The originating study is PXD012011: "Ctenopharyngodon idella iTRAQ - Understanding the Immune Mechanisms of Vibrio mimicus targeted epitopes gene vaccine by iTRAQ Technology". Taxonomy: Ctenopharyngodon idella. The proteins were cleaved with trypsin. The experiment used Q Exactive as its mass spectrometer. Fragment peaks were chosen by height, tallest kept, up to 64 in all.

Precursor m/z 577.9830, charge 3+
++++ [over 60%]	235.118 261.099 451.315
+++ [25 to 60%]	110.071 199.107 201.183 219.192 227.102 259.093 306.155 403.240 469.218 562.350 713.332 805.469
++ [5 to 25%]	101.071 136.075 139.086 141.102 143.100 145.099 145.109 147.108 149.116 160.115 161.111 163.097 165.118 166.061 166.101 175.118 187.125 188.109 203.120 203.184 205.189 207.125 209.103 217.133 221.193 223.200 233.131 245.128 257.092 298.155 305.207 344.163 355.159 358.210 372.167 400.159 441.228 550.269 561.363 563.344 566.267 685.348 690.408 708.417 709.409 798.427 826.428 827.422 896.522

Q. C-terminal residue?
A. Lysine, written K.

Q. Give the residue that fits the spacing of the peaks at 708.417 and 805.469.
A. Gap of 97.052 observed, consistent with residue mass 97.053 for proline (P).

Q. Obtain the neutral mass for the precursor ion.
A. Multiplying (m/z − 1.00728) by 3 gives a neutral mass of 1730.927 Da.

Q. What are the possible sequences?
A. PHAYPFLTPEQK(itraq8) [0.99]

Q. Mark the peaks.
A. 235.12 = b_2+, 451.32 = y_1+, 110.07 = H immonium, 469.22 = b_4+, 805.47 = y_4+, 306.16 = b_3+, 713.33 = b_6+, 562.35 = y_2-NH3+, 403.24 = y_4++, 708.42 = y_3+, 355.16 = int(PEQ), 101.07 = Q immonium, 207.13 = a_2+, 136.08 = Y immonium, 798.43 = a_7+, 826.43 = b_7+, 561.36 = y_2-H2O+, 690.41 = y_3-H2O+, 685.35 = int(PFLTPE), 372.17 = int(HAY), 566.27 = b_5+, 358.21 = int(PFL)

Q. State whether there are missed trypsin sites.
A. None were missed.

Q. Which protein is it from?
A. Fructose-bisphosphate aldolase (A0A162BDB6), residues 2 to 13.

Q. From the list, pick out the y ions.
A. y1, y3 and y4.